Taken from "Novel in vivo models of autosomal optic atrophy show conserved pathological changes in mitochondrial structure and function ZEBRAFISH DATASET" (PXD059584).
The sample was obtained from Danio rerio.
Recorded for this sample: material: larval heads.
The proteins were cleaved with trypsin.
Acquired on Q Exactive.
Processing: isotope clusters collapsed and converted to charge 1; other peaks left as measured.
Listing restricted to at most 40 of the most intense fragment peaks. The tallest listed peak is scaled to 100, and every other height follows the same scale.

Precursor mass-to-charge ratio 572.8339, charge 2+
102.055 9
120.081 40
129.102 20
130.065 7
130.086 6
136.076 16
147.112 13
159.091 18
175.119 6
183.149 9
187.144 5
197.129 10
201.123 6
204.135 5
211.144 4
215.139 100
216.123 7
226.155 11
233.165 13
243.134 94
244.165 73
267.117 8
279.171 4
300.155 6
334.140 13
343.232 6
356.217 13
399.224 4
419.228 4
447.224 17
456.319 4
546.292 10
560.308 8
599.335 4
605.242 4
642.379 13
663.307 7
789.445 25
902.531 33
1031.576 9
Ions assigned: 147.112 [y1 +K], 244.165 [y2 +P], 343.232 [y3 +V], 456.319 [y4 +I], 642.379 [y6 +AD], 789.445 [y7 +F], 902.531 [y8 +L], 1031.576 [y9 +E], 243.134 [b2 +IE], 356.217 [b3 +L], 129.102 [y1-18], 130.086 [y1-17], 226.155 [y2-18], 215.139 [a2], 197.129 [int VP], 300.155 [int ADI], 334.140 [int FAD], 399.224 [int ADIV], 447.224 [int LFAD], 102.055 [immonium E], 120.081 [immonium F]
Likeliest peptide: IELFADIVPK (prob. 99%)
Elemental formula: C55H89N11O15
Calculated monoisotopic mass: 1143.6540 Da
Precursor error: -0.6 ppm
Matched intensity: 78%
Protein: Peptidyl-prolyl cis-trans isomerase (ppih, Q7ZVQ9)
Neutral mass: 1143.653 Da
Residues the ladder does not order: A5-D6